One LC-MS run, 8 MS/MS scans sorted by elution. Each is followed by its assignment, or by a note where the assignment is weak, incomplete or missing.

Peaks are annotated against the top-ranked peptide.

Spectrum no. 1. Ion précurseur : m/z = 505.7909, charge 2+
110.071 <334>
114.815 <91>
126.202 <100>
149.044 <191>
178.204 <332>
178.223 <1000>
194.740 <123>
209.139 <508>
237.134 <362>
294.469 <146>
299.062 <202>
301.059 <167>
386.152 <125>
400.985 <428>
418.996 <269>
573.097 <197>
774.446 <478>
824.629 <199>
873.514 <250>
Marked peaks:
m/z 774.45: y6
m/z 873.51: y7 +V
m/z 237.13: b2 +HV
m/z 209.14: a2
m/z 110.07: imm. H
Hits:
  HVSLNKAK(+114.04) [0.45]
  HVSLNK(+114.04)AK [0.45]
The fragments leave the site open.

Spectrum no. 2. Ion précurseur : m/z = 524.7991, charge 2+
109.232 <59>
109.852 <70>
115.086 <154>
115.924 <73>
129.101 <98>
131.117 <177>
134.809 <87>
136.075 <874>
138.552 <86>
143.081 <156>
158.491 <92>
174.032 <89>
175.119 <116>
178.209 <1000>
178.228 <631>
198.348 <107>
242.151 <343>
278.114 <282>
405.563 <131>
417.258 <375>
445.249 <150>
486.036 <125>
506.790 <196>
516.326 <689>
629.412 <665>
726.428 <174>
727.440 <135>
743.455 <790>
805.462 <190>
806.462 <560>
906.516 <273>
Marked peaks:
m/z 175.12: y1 +R
m/z 417.26: y2 +K(+114.04)
m/z 516.33: y3 +V
m/z 629.41: y4 +L
m/z 743.46: y5 +N
m/z 906.52: y6 +Y
m/z 143.08: b2 +AA
m/z 726.43: y5-NH3
m/z 445.25: y6-NH3^2
m/z 115.09: a2
m/z 278.11: int(YN)
m/z 136.08: imm. Y
Hits:
  AAYNLVK(+114.04)R [0.99]
Matched intensity: 53%

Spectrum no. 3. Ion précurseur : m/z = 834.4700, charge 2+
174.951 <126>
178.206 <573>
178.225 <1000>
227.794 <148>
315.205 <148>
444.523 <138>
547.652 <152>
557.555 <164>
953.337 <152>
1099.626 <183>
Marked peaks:
m/z 315.21: y3 +PAK
m/z 1099.63: y9
Hits:
  ILENVEVKGEK(+114.04)PAK [0.35]
  ILENVEVK(+114.04)GEKPAK [0.25]
The fragments leave the site open.

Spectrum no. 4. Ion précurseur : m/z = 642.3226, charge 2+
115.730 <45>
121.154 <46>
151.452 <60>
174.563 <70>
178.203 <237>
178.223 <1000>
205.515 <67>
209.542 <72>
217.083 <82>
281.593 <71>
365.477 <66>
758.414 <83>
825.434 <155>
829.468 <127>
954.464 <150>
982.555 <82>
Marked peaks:
m/z 825.43: y5
m/z 954.46: y6 +E
m/z 217.08: b2 +SE
Hits:
  SELEFK(+114.04)FNR [0.90]
Matched intensity: 16%

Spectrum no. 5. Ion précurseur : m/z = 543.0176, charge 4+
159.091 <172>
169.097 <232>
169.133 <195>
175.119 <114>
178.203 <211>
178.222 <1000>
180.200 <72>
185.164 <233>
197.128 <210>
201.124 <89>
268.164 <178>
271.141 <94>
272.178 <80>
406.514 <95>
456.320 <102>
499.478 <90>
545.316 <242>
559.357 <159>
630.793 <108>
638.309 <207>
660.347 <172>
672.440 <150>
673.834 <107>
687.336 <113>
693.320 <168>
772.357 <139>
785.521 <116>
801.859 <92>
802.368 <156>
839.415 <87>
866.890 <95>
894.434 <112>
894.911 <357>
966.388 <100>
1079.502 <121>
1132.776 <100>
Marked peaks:
m/z 175.12: y1 +R
m/z 545.32: y3 +QK(+114.04)
m/z 660.35: y4 +D
m/z 630.79: y9^2
m/z 687.34: y10^2 +I
m/z 801.86: y12^2 +DN
m/z 894.91: y13^2 +W
m/z 169.10: b2 +AP
m/z 268.16: b3 +V
m/z 673.83: b12^2
m/z 159.09: imm. W
Hits:
  APVIWDNIHANDYDQK(+114.04)R [0.99]
Matched intensity: 31%

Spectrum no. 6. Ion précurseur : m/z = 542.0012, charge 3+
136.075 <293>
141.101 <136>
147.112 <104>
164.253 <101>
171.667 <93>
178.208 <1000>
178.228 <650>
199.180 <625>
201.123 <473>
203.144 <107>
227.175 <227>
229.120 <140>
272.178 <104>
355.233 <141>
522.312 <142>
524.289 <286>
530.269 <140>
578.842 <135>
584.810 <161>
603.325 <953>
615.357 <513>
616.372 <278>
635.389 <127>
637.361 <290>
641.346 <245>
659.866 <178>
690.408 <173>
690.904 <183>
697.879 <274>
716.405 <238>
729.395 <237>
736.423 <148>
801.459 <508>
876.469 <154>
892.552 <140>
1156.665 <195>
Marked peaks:
m/z 616.37: y5
m/z 801.46: y7 +GQ
m/z 1156.67: y9 +LK(+114.04)
m/z 578.84: y9^2
m/z 635.39: y10^2 +I
m/z 227.18: b2 +LI
m/z 355.23: b3 +Q
m/z 690.41: y11-H2O^2
m/z 690.90: y11-NH3^2
m/z 199.18: a2
Hits:
  LIQILK(+114.04)GQSLLQR [0.90]
Matched intensity: 26%

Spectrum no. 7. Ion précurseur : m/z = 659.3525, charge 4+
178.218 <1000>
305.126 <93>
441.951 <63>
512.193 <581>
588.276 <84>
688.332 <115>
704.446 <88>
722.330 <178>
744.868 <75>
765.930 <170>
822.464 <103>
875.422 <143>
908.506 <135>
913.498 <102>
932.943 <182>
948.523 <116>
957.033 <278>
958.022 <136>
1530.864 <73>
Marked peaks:
m/z 704.45: y6
m/z 1530.86: y12
m/z 765.93: y12^2
m/z 822.46: y13^2 +I
m/z 908.51: y15^2 +TA
m/z 957.03: y16^2 +P
m/z 512.19: b4
m/z 305.13: b5^2 +P
m/z 722.33: b6 +L
m/z 948.52: y16-NH3^2
Hits:
  HMDQPLPTAIGLYK(+114.04)NHPLYALK [0.80]
  HMDQPLPTAIGLYKNHPLYALK(+114.04) [0.10]
The fragments leave the site open.

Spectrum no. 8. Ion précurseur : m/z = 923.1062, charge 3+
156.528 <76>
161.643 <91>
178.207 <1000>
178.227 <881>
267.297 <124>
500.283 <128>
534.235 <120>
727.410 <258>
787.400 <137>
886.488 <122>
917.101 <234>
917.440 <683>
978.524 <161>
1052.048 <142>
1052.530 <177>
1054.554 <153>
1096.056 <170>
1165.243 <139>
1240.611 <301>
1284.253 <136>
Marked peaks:
m/z 978.52: y10
m/z 886.49: y16^2
m/z 1052.05: y19^2 +AME
m/z 917.10: precursor-H2O^3
m/z 917.44: precursor-NH3^3
Hits:
  QC(+57.02)SDSSAMESLTK(+114.04)HLFAILGGSEGK [0.50]
  QC(+57.02)SDSSAMESLTKHLFAILGGSEGK(+114.04) [0.05]
The fragments leave the site open.

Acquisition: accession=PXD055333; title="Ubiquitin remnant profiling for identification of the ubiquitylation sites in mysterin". Sample source (organism): Homo sapiens. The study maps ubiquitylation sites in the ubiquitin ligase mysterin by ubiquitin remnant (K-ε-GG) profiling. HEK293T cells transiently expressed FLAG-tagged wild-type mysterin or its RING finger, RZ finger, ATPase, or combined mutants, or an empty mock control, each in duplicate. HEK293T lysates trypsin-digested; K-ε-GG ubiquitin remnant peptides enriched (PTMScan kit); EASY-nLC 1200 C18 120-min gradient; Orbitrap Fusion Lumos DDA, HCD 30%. Experimental condition: strain: HEK293T; material: cells; genotype: mysterin RING finger mutant (H4014N) overexpression; extract: K-ε-GG ubiquitin remnant peptide enrichment. The peptides come from proteins digested with trypsin. Run on Orbitrap Fusion Lumos, fragmented with HCD.